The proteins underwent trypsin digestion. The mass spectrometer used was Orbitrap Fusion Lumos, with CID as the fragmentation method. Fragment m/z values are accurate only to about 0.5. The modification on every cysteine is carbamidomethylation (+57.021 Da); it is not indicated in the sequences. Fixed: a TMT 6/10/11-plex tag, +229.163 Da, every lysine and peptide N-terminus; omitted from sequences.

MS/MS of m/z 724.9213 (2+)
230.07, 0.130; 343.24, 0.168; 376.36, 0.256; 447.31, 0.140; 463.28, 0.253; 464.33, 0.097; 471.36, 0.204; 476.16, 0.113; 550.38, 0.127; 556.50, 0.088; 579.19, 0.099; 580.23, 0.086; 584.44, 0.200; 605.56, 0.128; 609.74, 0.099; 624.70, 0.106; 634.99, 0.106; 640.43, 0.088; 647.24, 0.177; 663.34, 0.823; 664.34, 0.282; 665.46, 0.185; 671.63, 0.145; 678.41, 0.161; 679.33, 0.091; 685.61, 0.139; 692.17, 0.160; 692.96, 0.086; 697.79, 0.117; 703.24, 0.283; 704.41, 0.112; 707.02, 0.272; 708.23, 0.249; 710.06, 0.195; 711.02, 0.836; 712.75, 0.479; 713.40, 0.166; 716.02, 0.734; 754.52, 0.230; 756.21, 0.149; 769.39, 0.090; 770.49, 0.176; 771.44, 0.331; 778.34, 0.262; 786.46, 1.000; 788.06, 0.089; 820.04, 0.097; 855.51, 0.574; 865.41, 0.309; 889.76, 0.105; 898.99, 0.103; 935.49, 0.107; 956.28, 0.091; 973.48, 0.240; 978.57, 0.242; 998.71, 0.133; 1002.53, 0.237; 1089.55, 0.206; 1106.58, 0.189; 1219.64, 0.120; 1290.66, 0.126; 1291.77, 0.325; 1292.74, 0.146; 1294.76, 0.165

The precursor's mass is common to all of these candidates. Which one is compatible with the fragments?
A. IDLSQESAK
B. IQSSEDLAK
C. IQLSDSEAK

C; IQLSDSEAK. Matched b and y fragment ions: 7 for A, 8 for B and 13 for C.

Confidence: firm
Fragment annotation:
b1 343.24
y1 376.36
y2 447.31
b2 471.36
b3 584.44
y4 663.34
y4 isotope 664.34
parent-H2O++ 716.02
b5-NH3 769.39
y5 778.34
b5 786.46
b6-H2O 855.51
y6 865.41
y7 978.57
b7 1002.53
y8-NH3 1089.55
y8 1106.58